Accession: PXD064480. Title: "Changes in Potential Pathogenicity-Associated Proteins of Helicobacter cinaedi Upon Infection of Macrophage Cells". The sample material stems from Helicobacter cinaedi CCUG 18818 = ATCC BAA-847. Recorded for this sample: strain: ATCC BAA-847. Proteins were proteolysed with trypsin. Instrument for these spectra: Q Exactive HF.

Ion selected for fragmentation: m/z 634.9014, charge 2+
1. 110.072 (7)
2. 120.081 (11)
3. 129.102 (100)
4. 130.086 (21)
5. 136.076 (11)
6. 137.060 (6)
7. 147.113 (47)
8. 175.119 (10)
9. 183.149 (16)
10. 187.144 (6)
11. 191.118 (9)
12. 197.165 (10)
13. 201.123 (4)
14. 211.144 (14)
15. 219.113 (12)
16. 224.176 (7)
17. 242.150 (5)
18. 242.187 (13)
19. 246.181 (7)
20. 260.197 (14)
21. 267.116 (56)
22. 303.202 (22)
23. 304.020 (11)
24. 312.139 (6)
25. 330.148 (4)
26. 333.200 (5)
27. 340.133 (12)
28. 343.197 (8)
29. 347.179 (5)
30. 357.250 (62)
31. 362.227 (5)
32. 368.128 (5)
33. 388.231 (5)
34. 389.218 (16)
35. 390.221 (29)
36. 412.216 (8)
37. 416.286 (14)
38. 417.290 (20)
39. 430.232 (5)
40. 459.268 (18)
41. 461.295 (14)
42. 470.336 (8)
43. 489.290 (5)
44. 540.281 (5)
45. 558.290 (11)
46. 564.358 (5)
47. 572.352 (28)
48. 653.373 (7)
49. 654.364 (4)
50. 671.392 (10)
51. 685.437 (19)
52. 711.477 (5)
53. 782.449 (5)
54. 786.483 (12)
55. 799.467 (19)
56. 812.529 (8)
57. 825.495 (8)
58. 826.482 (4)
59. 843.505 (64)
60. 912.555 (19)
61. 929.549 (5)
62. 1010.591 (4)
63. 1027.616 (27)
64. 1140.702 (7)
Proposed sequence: KLSQTLQIPLK
Conf.: 0.99
Alternatives: none close
Modified residues: none
Theoretical neutral mass: 1267.7864 Da
Error: +1.5 ppm
Bonds covered: 8 of 10
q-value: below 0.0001
Protein match: DNA polymerase I (polA, A0AAI8MQY8)
Location: 760-770
Taxon: Helicobacter cinaedi
Neutral mass: 1267.788 Da
Interpreted peaks: y1-H2O = 129.102 | y1-NH3 = 130.086 | y1 = 147.113 | b2-H2O = 224.176 | b2 = 242.187 | y2 = 260.197 | internal QTL = 343.197 | y3 = 357.250 | internal LSQT = 430.232 | y4 = 470.336 | y6 = 711.477 | b7-NH3 = 782.449 | b7 = 799.467 | y7 = 812.529 | b8 = 912.555 | y9-NH3 = 1010.591 | y9 = 1027.616 | y10 = 1140.702